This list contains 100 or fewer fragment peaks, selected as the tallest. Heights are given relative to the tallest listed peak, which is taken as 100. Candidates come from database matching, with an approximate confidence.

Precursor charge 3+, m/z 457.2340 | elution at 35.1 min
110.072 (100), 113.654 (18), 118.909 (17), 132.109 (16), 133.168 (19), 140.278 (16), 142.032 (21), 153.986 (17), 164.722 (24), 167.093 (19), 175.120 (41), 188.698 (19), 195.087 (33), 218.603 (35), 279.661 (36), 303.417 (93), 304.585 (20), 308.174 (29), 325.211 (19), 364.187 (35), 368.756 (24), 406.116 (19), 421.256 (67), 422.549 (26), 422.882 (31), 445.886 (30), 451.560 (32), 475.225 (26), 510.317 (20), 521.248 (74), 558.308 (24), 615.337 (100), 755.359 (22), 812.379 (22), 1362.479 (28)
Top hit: NSRYPHGHFVR
Certainty: confident
Mods: none; Molecular formula: C61H88N22O15; Monoisotopic mass: 1368.6800 Da; Precursor error: +0.2 ppm; Explained intensity: 53%; Bond coverage: 5 of 10; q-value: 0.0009; Measured neutral mass: 1368.680 Da; Order not shown by the fragments: N1-Y4, P5-H6, F9-V10
Fragment ions: {"110.072": "Imm-H", "167.093": "internal-HG-CO", "175.120": "y1", "195.087": "internal-HG", "279.661": "y4++", "308.174": "y5++", "421.256": "y3", "451.560": "parent-NH3+++", "475.225": "b8++", "521.248": "b4", "558.308": "y4", "615.337": "y5", "755.359": "b6", "812.379": "b7"}

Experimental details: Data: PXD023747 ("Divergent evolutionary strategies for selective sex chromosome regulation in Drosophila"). The analysed material came from Drosophila virilis. Sample details: treatment: FLAG-only control pull-down; extract: anti-FLAG affinity purification, on-bead tryptic digest. Peptides were produced with trypsin as the protease. The measurements used Q Exactive HF as the mass spectrometer and HCD for fragmentation.